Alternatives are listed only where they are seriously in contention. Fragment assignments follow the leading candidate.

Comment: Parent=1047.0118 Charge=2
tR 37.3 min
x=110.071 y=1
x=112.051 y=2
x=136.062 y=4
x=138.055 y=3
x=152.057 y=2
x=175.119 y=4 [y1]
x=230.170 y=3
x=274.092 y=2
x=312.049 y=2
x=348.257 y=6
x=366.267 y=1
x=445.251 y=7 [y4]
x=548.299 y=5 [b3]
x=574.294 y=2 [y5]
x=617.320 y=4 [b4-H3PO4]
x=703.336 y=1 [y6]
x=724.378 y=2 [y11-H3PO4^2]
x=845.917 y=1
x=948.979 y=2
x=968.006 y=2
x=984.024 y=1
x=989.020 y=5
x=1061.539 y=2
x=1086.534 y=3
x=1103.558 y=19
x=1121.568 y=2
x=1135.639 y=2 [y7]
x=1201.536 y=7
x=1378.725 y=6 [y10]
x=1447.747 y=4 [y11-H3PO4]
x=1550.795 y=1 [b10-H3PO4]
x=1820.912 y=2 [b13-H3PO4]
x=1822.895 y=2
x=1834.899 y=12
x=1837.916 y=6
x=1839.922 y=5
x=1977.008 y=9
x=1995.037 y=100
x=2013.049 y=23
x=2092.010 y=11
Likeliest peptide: (tmtpro)-GADS(ph)GGEK(tmtpro)EEGVNR
Reliability: good
Lower-ranked matches: nothing close
PTMs: a TMTpro tag on the N-terminus, phosphorylation on S4 and a TMTpro tag on K8
Monoisotopic mass: 2092.0083 Da
Mass error: +0.3 ppm
Explained intensity: 15%
Cleavages seen: 7 of 13
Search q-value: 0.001
Source protein: Similar to RIKEN cDNA 2610029G23 (Predicted), isoform CRA_a (Pbdc1, A6IV25)
Residues: 181-194
Taxon: Rattus norvegicus
Measured neutral mass: 2092.009 Da
Order not shown by the fragments: G1-D3, G5-E7, G11-N13

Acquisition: The origin of the sample is Rattus norvegicus. Recorded for this sample: material: hippocampus; time: aged (70 weeks old at start); extract: phosphopeptide enrichment; tmt mix: ethanol gavage and water gavage rats; fraction: 11. Cleaved with trypsin. Instrument | Q Exactive HF.